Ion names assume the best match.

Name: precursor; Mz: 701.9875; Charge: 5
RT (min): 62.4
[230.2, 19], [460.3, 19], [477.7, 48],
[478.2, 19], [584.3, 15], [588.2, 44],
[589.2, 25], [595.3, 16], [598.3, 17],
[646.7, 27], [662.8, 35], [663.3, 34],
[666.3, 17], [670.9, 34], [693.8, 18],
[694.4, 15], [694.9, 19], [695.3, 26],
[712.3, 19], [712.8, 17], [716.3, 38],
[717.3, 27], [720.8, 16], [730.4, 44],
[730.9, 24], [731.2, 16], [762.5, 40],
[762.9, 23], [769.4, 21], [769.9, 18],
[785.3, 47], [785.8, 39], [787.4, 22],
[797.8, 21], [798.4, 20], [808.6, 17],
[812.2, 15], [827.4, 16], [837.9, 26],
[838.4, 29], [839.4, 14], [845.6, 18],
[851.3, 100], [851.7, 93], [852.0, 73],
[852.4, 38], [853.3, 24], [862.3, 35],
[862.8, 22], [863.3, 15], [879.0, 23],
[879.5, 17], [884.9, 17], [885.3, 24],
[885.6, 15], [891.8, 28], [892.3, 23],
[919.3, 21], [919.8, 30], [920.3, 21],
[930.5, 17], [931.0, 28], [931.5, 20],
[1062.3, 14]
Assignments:
* 460.3 = y4
* 477.7 = y8^2
* 584.3 = b4
* 588.2 = y5
* 598.3 = b10^2
* 662.8 = b11^2
* 694.4 = b6-H2O
* 712.3 = b6 or b12^2
* 716.3 = y6
* 769.4 = b13^2
* 785.3 = y11^2
* 797.8 = b14^2
* 827.4 = b7
* 851.7 = b20^3
* 862.3 = b15^2
* 919.3 = b16^2
Peptide matches: {"(+229.16)-AGLLAGDRLVEVNGENVEK(+229.16)ETHQQVVSR": "confident, 99%"}
PTMs: a TMT 6/10/11-plex tag on the N-terminus and a TMT 6/10/11-plex tag on K19
Theoretical neutral mass: 3504.9054 Da
Error: -1.2 ppm
Explained intensity: 29%
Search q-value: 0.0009
Organism: Homo sapiens

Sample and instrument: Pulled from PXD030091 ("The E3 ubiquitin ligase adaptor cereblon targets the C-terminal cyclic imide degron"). Species in the dataset: Homo sapiens and Bos taurus. The study maps C-terminal cyclic imide post-translational modifications in proteins and tests whether the E3 ligase adaptor cereblon recognises them as degrons. Proteomes of tissues (red blood cells, bovine lens) and human cell lines were profiled by TMT-labelled quantitative proteomics to see how cereblon regulates these modifications globally. Digestion of the proteins employed trypsin. MS/MS on Orbitrap Fusion Lumos, fragmentation by CID. Fragment m/z values are accurate only to about 0.5.